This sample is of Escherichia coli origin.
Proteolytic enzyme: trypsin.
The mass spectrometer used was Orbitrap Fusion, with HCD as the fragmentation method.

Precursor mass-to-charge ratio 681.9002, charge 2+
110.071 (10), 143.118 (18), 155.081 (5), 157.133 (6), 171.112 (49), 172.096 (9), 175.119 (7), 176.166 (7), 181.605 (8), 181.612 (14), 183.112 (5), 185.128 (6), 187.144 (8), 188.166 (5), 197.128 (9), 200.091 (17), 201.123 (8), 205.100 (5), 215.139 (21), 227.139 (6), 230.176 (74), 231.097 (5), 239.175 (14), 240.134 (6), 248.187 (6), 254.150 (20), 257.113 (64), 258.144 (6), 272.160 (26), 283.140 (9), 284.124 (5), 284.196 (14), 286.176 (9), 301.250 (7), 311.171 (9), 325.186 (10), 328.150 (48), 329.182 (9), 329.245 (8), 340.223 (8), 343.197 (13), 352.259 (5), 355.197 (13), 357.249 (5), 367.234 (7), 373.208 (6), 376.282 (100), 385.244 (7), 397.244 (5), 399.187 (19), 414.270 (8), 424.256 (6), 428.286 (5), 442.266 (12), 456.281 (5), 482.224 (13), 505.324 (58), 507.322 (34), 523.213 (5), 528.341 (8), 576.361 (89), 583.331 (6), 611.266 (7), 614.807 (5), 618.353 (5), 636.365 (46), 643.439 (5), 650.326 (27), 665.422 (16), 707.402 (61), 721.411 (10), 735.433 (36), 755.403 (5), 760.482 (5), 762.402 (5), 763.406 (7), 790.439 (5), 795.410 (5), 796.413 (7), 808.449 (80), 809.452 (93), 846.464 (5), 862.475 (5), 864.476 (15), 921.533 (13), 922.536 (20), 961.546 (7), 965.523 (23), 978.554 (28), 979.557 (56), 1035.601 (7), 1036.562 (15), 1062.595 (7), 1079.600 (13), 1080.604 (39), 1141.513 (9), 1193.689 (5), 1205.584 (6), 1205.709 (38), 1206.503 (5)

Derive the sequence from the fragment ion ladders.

For the precursor at m/z 681.9002 in charge state 2+, the neutral mass is 1361.786 Da.

y ions, from the C-terminus, starting at water plus a proton (19.018):
y1 376.282: +357.264 = K(+229.16)
y2 505.324: +129.042 = E
y3 576.361: +71.037 = A
y4 707.402: +131.041 = M
y5 808.449: +101.047 = T
y6 921.533: +113.084 = L/I
y7 978.554: +57.021 = G
y8 1079.600: +101.046 = T
MH+ exceeds the last y ion by 283.19, corresponding to unidentified residues

Starting from a proton (1.007), the b series reads from the N-terminus:
b2 171.112: +170.105 = a gap that could be A + V, or G + L/I
b3 284.196: +113.084 = L/I
b4 385.244: +101.048 = T
b5 442.266: +57.022 = G

These singly charged ions give only part of the sequence: (170.105 Da)LTGLTMAEK[TMT6plex]. L is written for L/I.

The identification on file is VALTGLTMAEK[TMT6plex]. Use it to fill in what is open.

Gap 170.105 -> VA (170.106)
Peptide mass: 1361.779 Da (calculated).

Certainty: 0.99
Peak labels:
- a2, 143.118
- b2, 171.112
- internal LTG-H2O, 254.150
- internal LTG, 272.160
- b3, 284.196
- internal ALT, 286.176
- internal ALTG, 343.197
- a4, 357.249
- b4-H2O, 367.234
- internal TGLT, 373.208
- y1, 376.282
- b4, 385.244
- a5, 414.270
- b5-H2O, 424.256
- b5, 442.266
- y2, 505.324
- y3, 576.361
- y4, 707.402
- y5-H2O, 790.439
- y5, 808.449
- y6, 921.533
- y7, 978.554
- y8, 1079.600